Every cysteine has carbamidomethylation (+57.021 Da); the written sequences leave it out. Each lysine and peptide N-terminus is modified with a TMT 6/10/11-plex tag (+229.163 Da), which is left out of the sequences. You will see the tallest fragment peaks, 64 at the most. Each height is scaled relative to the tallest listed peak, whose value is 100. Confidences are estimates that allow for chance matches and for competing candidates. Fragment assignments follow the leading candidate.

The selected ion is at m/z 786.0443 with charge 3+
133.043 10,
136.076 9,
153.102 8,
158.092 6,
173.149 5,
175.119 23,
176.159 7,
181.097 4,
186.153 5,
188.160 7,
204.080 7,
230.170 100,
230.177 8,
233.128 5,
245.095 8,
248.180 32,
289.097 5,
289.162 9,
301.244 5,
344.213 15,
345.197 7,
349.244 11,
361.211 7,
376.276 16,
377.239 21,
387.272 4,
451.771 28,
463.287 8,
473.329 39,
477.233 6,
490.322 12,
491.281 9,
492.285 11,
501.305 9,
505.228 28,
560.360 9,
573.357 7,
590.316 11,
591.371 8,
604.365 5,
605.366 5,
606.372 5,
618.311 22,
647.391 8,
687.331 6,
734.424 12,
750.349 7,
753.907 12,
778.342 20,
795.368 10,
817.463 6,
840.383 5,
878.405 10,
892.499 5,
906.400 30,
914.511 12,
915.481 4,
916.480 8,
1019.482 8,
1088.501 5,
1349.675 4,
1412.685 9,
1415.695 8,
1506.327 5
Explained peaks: 133.043: imm(C(cam)), 230.170: tag ion, 345.197: b1, 376.276: y1, 473.329: y2, 477.233: a2, 505.228: b2, 560.360: y3, 590.316: a3, 618.311: b3, 647.391: y4, 734.424: y5, 750.349: a4, 778.342: b4, 817.463: y6-CH4SO, 878.405: a5, 906.400: b5, 914.511: y7-CH4SO, 1019.482: b6
ID: DCLCQLCAQPM(ox)SSSPK
Probability correct: 99%
Formula: C90[13C]8H164N24[15N]2O32S4
Calculated monoisotopic mass: 2355.1097 Da
Bonds covered: 11 of 15
From protein: Actin-binding LIM protein 1 (Ablim1, A0A8I5Y6A1)
Position in protein: 230-245
Taxon: Rattus norvegicus

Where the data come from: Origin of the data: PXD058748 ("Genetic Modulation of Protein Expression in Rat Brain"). Organism of origin: Rattus norvegicus. The sample: material: whole brain. Digestion was done with trypsin. Fragmentation by HCD; spectra measured on Orbitrap Fusion.